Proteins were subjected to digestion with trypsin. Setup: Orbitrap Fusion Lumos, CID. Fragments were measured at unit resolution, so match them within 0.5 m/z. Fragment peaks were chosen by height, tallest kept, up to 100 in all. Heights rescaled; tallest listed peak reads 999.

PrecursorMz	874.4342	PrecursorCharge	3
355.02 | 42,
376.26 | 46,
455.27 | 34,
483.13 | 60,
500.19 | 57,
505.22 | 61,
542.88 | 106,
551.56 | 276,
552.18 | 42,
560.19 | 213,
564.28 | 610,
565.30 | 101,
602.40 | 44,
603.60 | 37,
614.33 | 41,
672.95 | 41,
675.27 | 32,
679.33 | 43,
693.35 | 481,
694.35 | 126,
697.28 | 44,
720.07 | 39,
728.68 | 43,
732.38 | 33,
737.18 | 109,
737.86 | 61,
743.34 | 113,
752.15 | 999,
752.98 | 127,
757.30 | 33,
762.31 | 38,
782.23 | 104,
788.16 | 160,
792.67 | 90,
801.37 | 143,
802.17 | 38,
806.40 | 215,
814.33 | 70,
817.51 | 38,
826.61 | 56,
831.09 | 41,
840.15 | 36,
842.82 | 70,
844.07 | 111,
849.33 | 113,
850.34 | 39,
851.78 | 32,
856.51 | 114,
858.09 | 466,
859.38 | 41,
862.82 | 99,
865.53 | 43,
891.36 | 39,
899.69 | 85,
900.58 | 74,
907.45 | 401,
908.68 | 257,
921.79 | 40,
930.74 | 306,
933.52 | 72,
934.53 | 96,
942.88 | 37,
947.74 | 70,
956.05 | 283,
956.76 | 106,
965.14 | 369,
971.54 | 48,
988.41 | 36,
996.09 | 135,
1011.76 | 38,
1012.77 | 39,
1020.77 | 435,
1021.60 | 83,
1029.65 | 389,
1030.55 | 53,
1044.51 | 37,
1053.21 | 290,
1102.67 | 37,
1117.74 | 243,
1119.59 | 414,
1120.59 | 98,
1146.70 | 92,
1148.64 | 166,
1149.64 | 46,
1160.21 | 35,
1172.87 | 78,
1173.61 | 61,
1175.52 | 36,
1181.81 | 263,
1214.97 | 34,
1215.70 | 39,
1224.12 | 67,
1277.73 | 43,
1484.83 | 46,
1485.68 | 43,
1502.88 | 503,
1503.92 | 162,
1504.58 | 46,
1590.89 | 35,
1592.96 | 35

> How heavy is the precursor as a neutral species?
2620.281 Da; that is (m/z − 1.00728) times 3.

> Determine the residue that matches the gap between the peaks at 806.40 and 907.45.
A difference of 101.05 is observed; it matches threonine (T), residue mass 101.05.

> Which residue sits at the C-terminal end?
That is arginine (R).

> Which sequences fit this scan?
- MQQENMK[+229.1629]PQEQLTLEPYER (99%)

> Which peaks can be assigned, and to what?
b4-NH3 at 500.19, b7^2 at 560.19, y4 at 564.28, y4 iso1 at 565.30, b9^2 at 672.95, y5 at 693.35, y5 iso1 at 694.35, y12^2 at 752.15, b6 at 762.31, y17^3 at 788.16, b11-H2O^2 at 792.67, b11^2 at 801.37, y6 at 806.40, b12^2 at 858.09, b13-H2O^2 at 899.69, y7 at 907.45, y13^2 at 930.74, b14-H2O^2 at 956.05, b14^2 at 965.14, y14^2 at 996.09, b15-H2O^2 or y8 at 1020.77, b15^2 at 1029.65, y15^2 at 1053.21, y16^2 at 1117.74, b7 at 1119.59, b7 iso1 at 1120.59, y9 at 1148.64, y9 iso1 at 1149.64, y17^2 at 1181.81, b18^2 at 1224.12, y10 at 1277.73, y12 at 1502.88, y12 iso1 at 1503.92

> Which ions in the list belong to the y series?
y4, y5, y6, y7, y9, y10, y12, y13, y14, y15, y16 and y17.

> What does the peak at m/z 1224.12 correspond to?
m/z 1224.12 corresponds to b18^2, i.e. the first 18 residues (MQQENMKPQEQLTLEPYE), charge 2+.